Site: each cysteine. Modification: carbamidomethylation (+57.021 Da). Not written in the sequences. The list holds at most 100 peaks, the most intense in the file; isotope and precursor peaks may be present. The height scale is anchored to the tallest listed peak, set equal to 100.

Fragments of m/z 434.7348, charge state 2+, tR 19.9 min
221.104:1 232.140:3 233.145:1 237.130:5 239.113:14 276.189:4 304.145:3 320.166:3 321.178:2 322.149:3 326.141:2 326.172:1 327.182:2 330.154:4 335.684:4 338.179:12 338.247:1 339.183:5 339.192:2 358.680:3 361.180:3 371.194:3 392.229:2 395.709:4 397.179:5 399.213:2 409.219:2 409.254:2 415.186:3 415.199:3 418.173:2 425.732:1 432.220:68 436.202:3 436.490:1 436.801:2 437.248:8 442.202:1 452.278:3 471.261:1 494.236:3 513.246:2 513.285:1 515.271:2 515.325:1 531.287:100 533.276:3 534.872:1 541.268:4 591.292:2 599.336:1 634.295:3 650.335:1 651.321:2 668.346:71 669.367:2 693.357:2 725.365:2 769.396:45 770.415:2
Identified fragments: 232.140 (y2), 361.180 (y3), 432.220 (y4), 531.287 (y5), 668.346 (y6), 769.396 (y7), 338.179 (b3), 437.248 (b4), 415.199 (y4-NH3), 513.285 (y5-H2O), 650.335 (y6-H2O), 651.321 (y6-NH3), 320.166 (b3-H2O), 409.254 (a4), 425.732 (parent-H2O++), 221.104 (TH-H2O internal), 239.113 (TH internal), 409.219 (THVA internal), 233.145 (y2 M+1), 339.183 (b3 M+1)
Hits: {"VTHVAEGR": "99%"}
Modified residues: none
Molecular formula: C36H61N13O12
Calculated mass: 867.4563 Da
Error: -1.4 ppm
Share of listed intensity explained: 78%
Bond coverage: 6 of 7
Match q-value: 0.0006
Observed mass: 867.455 Da
Order not shown by the fragments: G7-R8

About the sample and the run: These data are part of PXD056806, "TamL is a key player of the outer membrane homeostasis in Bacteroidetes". The sample was taken from Flavobacterium johnsoniae. The sample: medium: CYE medium. Peptides were produced with trypsin as the protease. Instrument used: timsTOF Pro.